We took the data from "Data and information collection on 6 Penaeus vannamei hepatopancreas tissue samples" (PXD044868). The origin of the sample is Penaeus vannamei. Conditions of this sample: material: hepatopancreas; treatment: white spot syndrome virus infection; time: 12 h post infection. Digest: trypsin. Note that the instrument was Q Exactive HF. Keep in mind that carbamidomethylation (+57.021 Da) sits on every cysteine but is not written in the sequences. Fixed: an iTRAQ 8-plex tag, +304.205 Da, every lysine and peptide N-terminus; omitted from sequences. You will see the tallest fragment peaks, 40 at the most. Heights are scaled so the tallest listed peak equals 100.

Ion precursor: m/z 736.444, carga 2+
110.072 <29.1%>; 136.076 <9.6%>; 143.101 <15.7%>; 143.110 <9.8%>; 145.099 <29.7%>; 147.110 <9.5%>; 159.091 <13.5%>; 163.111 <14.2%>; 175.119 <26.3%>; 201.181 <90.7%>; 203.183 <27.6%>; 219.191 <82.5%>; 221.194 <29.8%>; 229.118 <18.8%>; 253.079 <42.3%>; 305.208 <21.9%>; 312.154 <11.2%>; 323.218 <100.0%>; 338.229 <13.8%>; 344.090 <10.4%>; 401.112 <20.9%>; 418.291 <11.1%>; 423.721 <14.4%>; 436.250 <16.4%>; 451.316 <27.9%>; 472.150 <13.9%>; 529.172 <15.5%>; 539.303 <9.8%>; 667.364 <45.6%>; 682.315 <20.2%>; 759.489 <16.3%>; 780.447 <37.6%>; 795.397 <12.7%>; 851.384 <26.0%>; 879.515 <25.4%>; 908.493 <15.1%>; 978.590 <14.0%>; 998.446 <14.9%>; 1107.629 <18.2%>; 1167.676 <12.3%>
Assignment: MMDLLLK (confidence 0.90)
Elemental formula: C52[13C]14H118N14[15N]2O16S2 | Bonds covered: 4 of 6 | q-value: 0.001 | Protein match: Importin-5 (C7M84_024494, A0A3R7MI49) | Order not fixed by the main ion series: M2-D3
Fragment matches:
451.316: y1
436.250: b1
682.315: b3
795.397: b4
305.208: whole tag